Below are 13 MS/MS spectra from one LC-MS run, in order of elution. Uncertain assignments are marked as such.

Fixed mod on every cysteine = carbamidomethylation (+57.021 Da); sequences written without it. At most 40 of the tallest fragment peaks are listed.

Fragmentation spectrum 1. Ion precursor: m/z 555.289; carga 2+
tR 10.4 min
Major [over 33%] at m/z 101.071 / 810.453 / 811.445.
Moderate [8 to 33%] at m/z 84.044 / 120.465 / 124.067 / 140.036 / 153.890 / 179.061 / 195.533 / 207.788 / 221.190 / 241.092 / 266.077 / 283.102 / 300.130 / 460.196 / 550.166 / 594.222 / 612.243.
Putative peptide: unidentified

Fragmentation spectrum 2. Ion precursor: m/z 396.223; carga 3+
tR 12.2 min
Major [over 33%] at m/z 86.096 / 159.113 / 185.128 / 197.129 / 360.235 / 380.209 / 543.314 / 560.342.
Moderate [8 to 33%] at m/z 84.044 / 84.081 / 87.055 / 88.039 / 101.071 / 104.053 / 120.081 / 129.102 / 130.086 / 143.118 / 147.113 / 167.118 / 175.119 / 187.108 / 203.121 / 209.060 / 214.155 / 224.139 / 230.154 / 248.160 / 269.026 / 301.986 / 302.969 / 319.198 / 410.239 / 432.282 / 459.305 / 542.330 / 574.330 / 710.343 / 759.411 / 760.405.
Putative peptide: QLSVANDVGKR
Estimated confidence: near certain, 99%
Theoretical neutral mass: 1185.6466 Da
Bonds covered: 5 of 10
Residues the ladder does not order: Q1-V4, A5-N6, G9-K10
What each peak is: {"86.096": "imm. L/I", "360.235": "y(3)", "380.209": "y(7)²⁺", "84.081": "imm. K-NH3", "459.305": "y(4)", "175.119": "y(1)", "759.411": "y(7)", "574.330": "y(5)", "410.239": "b(4)-H2O", "87.055": "imm. N", "101.071": "a(1)", "84.044": "imm. Q-NH3", "214.155": "a(2)", "230.154": "y(4)²⁺", "224.139": "b(2)-H2O", "88.039": "imm. D", "710.343": "b(7)-H2O"}

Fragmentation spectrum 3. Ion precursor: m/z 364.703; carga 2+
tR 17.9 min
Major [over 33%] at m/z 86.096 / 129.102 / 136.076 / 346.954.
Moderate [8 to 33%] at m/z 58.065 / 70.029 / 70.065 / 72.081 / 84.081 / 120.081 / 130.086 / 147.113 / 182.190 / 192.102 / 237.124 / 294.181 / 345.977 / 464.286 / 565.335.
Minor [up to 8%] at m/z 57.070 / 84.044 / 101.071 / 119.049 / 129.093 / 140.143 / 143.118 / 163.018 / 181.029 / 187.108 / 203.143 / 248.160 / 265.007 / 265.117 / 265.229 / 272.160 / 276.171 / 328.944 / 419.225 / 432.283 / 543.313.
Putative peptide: unassigned

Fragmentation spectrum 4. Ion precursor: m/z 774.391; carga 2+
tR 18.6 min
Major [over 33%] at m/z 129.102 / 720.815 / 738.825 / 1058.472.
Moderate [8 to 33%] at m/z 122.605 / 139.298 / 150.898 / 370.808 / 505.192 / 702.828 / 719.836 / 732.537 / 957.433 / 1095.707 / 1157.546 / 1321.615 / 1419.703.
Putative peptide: KVYVTYMNTCIR
Estimated confidence: very likely, 90%
Theoretical neutral mass: 1546.7636 Da
Bonds covered: 4 of 11
Residues the ladder does not order: V2-Y3, Y6-R12
What each peak is: {"1058.472": "y(8)", "957.433": "y(7)", "1157.546": "y(9)", "1419.703": "y(11)"}

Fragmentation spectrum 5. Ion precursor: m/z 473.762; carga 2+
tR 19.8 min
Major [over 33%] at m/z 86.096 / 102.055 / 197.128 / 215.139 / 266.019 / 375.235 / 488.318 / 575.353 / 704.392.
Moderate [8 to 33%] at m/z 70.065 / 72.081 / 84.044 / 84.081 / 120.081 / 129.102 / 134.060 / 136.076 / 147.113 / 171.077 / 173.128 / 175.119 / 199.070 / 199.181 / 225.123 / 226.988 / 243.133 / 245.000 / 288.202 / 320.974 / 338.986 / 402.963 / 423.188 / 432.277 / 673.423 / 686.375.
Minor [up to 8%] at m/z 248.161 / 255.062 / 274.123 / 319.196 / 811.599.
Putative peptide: none found

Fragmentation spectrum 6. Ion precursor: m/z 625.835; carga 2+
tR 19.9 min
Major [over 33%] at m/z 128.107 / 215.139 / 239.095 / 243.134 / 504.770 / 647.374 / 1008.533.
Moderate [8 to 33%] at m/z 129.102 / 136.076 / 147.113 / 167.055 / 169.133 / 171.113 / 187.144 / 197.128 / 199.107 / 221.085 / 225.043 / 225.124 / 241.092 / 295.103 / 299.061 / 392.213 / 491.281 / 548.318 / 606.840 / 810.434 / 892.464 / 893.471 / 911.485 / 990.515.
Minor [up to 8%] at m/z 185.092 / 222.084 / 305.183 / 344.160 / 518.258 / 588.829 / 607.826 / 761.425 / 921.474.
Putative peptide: unidentified

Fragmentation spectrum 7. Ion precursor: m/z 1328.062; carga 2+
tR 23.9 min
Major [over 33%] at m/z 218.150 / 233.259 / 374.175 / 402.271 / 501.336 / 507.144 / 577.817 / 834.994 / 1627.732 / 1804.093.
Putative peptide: TSYASGCSDVSCDSDTGFGEAVAIAK
Estimated confidence: toss-up, 60%
Other contenders: another sequence or form (toss-up, 40%)
What each peak is: {"1627.732": "y(16)", "402.271": "y(4)", "218.150": "y(2)", "501.336": "y(5)"}

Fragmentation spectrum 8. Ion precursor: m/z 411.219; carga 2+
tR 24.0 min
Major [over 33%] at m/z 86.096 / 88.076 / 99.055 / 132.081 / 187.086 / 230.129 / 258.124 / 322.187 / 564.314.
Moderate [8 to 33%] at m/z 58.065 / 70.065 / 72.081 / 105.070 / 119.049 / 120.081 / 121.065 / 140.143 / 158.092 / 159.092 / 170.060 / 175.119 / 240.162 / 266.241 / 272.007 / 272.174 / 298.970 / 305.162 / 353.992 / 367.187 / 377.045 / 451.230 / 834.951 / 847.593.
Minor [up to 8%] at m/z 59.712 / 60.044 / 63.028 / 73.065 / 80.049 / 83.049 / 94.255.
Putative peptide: none found

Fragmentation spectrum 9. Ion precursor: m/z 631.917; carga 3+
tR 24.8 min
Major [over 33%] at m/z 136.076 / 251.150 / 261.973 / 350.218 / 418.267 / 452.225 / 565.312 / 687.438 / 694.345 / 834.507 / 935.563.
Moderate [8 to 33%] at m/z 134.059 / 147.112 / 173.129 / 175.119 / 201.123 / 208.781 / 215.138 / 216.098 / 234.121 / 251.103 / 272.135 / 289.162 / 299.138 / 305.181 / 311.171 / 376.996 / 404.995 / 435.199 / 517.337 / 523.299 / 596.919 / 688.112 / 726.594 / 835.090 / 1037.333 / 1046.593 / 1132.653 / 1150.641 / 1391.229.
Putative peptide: no peptide assigned
Some peaks fit a peptide that may have been co-isolated: ISQTFGLVIGTK, 2+, precursor 632.37. Ions: y(1) 147.112, b(2) 201.123, y(3) 305.181, y(4) 418.267, y(5) 517.337, y(7) 687.438, y(8) 834.507, y(11) 1150.641

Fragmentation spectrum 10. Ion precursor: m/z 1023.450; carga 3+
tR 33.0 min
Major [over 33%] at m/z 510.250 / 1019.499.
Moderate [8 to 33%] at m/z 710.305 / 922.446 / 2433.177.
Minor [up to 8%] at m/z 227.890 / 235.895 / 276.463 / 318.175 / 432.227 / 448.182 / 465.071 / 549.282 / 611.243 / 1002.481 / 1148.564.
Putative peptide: YDFNAVVTEQDMEDTYQPPFETCIR
Estimated confidence: toss-up, 60%
Other contenders: another sequence or form (toss-up, 40%)
What each peak is: {"1019.499": "y(8)", "510.250": "y(8)²⁺", "922.446": "y(7)", "710.305": "b(6)", "1002.481": "y(8)-NH3", "611.243": "b(5)", "549.282": "y(4)", "448.182": "internal-DFNA"}

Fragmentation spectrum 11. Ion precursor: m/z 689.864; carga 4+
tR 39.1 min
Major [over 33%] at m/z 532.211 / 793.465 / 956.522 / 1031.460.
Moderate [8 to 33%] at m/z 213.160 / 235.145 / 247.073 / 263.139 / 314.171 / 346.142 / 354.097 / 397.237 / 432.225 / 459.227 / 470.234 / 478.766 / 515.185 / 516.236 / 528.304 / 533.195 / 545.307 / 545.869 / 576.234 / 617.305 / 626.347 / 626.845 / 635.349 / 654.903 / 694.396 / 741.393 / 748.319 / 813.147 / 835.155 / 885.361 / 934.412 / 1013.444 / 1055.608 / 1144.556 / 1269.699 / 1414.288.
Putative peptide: QQRPLAVYVVDMVLLPGEMFGEHK
Estimated confidence: very likely, 90%
Theoretical neutral mass: 2755.4190 Da
Bonds covered: 10 of 23
Residues the ladder does not order: Q1-A6, V10-D11, M12-L14, G17-M19, G21-K24
What each peak is: {"1031.460": "y(9)", "793.465": "b(7)", "956.522": "b(8)", "346.142": "internal-VDM", "635.349": "b(11)²⁺", "516.236": "y(9)²⁺", "694.396": "b(6)", "626.845": "b(11)-NH3²⁺", "478.766": "b(8)²⁺", "459.227": "internal-DMVL", "1144.556": "y(10)", "626.347": "b(11)-H2O²⁺", "1269.699": "b(11)", "528.304": "b(9)²⁺", "617.305": "y(5)", "934.412": "y(8)", "397.237": "b(7)²⁺", "247.073": "internal-DM", "470.234": "y(4)", "1013.444": "y(9)-H2O", "235.145": "internal-VY-CO", "213.160": "internal-VL", "1055.608": "b(9)", "741.393": "b(13)-H2O²⁺", "314.171": "internal-VVD", "263.139": "internal-VY"}

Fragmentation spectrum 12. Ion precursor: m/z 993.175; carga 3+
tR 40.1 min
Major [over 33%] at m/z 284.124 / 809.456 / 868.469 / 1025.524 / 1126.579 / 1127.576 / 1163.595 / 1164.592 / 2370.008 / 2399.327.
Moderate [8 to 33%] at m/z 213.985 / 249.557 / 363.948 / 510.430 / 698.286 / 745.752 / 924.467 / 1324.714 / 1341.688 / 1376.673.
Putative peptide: SPITVQEISGSELIFSYTTDPFTFAVK
Estimated confidence: very likely, 90%
Theoretical neutral mass: 2976.5008 Da
Bonds covered: 6 of 26
Residues the ladder does not order: S1-I8, S9-L13, I14-F15, S16-Y17, T19-D20, P21-K27
What each peak is: {"809.456": "y(7)", "1025.524": "y(9)", "1127.576": "y(10) isotope", "1126.579": "y(10)", "868.469": "b(8)", "1341.688": "b(13)", "1376.673": "y(12)"}

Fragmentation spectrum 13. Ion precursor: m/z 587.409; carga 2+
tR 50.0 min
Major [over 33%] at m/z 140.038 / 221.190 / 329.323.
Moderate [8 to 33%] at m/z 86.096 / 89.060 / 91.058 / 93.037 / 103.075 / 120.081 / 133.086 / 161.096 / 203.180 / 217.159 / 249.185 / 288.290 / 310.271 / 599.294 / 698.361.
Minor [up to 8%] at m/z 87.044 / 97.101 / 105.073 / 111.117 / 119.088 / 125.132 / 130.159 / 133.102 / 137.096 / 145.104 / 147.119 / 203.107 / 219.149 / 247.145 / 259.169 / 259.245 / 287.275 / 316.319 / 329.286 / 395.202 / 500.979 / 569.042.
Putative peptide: no confident match

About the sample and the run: The study sought Arabidopsis apoplastic proteases that cleave bacterial flagellin at the C-terminus of the flg22 epitope. Proteins secreted into submerged culture medium were separated by native two-dimensional electrophoresis, active gel pieces were found with a fluorescence-quenching substrate and identified by in-gel digestion proteomics. Flagellin digests made with medium from wild-type and subtilase mutant plants were compared, and the leaf apoplast proteome was compared with the submerged culture medium proteome. Sample conditions: organism: Arabidopsis thaliana; strain: Columbia; material: native 2D gel piece of submerged culture medium; genotype: wild type; medium: B5 liquid medium with 1% sucrose; extract: in-gel Lys-C/trypsin digest. The protein sample was treated with trypsin for digestion. Acquisition details: instrument Q Exactive, fragmentation HCD.